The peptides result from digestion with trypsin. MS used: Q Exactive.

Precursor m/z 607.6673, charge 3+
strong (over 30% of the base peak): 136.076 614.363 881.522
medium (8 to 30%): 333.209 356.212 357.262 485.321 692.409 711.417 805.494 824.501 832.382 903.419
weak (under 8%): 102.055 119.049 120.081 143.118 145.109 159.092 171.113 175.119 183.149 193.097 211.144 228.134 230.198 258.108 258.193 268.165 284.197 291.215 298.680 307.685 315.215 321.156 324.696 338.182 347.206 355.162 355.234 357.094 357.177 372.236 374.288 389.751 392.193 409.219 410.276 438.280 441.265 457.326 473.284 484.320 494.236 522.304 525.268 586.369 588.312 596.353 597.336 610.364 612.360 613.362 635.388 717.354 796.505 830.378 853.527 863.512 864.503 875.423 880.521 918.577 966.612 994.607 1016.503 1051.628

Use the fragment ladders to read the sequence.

Precursor (3+) at m/z 607.6673: neutral mass 1819.980 Da.

y ladder from the C-terminus, baseline water + proton = 19.018:
y1 175.119: +156.101 = R
y2 338.182: +163.063 = Y
y3 409.219: +71.037 = A
y4 522.304: +113.085 = L/I
y5 635.388: +113.084 = L/I
y6 692.409: +57.021 = G
y7 805.494: +113.085 = L/I
y8 918.577: +113.083 = L/I
Mass difference, last y ion to MH+: 902.41 = an unread stretch

The b ions, taken from the N-terminus, build up from a proton (1.007):
b2 315.215: +314.208 = a mass that would fit A + V, or G + L/I, after taking off the terminal +144.10
b3 372.236: +57.021 = G
b4 473.284: +101.048 = T
b5 588.312: +115.028 = D
b6 717.354: +129.042 = E
b7 832.382: +115.028 = D
b8 903.419: +71.037 = A
b9 1016.503: +113.084 = L/I

Sequence with mass gaps: (314.208 Da)GTDEDALLGLLAYR. L stands for leucine or isoleucine, which have the same mass.

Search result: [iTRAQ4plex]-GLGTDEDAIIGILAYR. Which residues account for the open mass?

314.208 = [iTRAQ4plex]-GL (calculated 314.208)
The whole peptide comes to 1819.980 Da, against 1819.980 measured.

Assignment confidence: 98%
Annotation: 175.119 (y1) | 338.182 (y2) | 409.219 (y3) | 522.304 (y4) | 635.388 (y5) | 692.409 (y6) | 805.494 (y7) | 918.577 (y8) | 315.215 (b2) | 372.236 (b3) | 473.284 (b4) | 588.312 (b5) | 717.354 (b6) | 832.382 (b7) | 903.419 (b8) | 1016.503 (b9) | 321.156 (y2-NH3) | 392.193 (y3-NH3) | 875.423 (a8) | 284.197 (int IIG) | 355.234 (int AIIG) | 102.055 (Imm-E) | 136.076 (Imm-Y) | 145.109 (intact tag)